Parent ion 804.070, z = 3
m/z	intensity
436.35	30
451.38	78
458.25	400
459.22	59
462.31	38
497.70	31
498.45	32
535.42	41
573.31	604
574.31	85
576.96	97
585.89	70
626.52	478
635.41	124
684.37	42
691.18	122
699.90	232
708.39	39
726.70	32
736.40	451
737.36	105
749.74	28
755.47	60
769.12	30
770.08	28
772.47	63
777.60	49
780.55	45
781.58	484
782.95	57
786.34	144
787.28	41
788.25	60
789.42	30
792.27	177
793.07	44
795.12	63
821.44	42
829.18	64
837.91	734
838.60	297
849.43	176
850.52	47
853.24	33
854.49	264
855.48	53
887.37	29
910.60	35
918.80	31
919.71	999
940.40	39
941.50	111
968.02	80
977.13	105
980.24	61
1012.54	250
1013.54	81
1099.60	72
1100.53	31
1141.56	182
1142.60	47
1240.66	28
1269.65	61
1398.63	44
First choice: [+304.2071]-MVGYVSAGTVEYLYDPEGR
Chance of being right: 99%
Other candidates: none close
PTMs: a TMTpro tag on the N-terminus | Calculated mass: 2409.1847 Da | Measured neutral mass: 2409.188 Da
Peak assignments:
* 436.35 = b1
* 458.25 = y4
* 459.22 = y4 M+1
* 535.42 = b2
* 573.31 = y5
* 576.96 = b9-H2O^2
* 585.89 = b9^2
* 626.52 = b10-H2O^2
* 635.41 = b10^2
* 699.90 = y12^2 or b11^2
* 736.40 = y6
* 737.36 = y6 M+1
* 755.47 = b4
* 772.47 = b12-H2O^2
* 781.58 = b12^2
* 837.91 = b13^2
* 849.43 = y7
* 850.52 = y7 M+1
* 854.49 = b5
* 855.48 = b5 M+1
* 919.71 = b14^2
* 941.50 = b6
* 968.02 = b15-H2O^2
* 977.13 = b15^2
* 1012.54 = y8 or b7
* 1141.56 = y9
* 1142.60 = y9 M+1
* 1240.66 = y10
* 1269.65 = b10
* 1398.63 = y12

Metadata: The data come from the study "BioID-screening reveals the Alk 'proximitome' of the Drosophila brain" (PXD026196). The sample was prepared from Drosophila melanogaster. Sample conditions: material: larval brain; extract: streptavidin pull-down of biotinylated proteins. Digestion enzyme: trypsin. The instrument in this experiment was Orbitrap Fusion Lumos; ions were fragmented by CID. Fragments were measured at unit resolution, so match them within 0.5 m/z.